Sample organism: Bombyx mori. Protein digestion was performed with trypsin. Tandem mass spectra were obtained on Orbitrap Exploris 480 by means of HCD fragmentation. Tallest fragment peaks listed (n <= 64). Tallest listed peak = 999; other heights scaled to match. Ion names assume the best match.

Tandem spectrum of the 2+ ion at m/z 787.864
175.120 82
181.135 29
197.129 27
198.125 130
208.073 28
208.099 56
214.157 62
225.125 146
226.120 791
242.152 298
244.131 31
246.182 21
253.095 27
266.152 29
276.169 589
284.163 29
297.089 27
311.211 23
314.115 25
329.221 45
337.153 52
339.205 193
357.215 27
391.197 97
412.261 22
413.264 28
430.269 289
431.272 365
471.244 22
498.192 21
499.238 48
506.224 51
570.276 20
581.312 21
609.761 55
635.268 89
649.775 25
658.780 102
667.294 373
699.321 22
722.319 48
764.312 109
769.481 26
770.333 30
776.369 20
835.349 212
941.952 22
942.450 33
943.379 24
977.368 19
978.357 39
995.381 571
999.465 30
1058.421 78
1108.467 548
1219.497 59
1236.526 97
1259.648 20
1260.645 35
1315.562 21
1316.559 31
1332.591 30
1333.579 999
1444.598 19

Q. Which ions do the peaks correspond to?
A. 175.12 y1 +R | 276.17 y2 +T | 391.20 y3 +D | 506.22 y4 +D | 635.27 y5 +E | 764.31 y6 +E | 835.35 y7 +A | 995.38 y8 +C[Carbamidomethyl] | 498.19 y8++ | 1108.47 y9 +I | 1236.53 y10 +Q | 1333.58 y11 +P | 667.29 y11++ | 242.15 b2 +IQ | 339.21 b3 +P | 977.37 y8-H2O | 978.36 y8-NH3 | 1219.50 y10-NH3 | 609.76 y10-H2O++ | 1315.56 y11-H2O | 1316.56 y11-NH3 | 658.78 y11-NH3++ | 722.32 y12-H2O++ | 225.13 b2-NH3 | 214.16 a2 | 311.21 a3 | 198.13 internal QP-CO | 226.12 internal QP | 499.24 internal PQIC[Carbamidomethyl] | 570.28 internal PQIC[Carbamidomethyl]A | 699.32 internal PQIC[Carbamidomethyl]AE

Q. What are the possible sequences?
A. IQPQIC[Carbamidomethyl]AEEDDTR, 0.99

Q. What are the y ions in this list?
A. y1, y2, y3, y4, y5, y6, y7, y8, y9, y10 and y11.

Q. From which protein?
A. Apolipophorins (A0A8R2AHC4), residues 119 to 131; it is shared, with other genes numbering 2.

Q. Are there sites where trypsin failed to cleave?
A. No, none.

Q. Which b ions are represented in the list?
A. b2 and b3.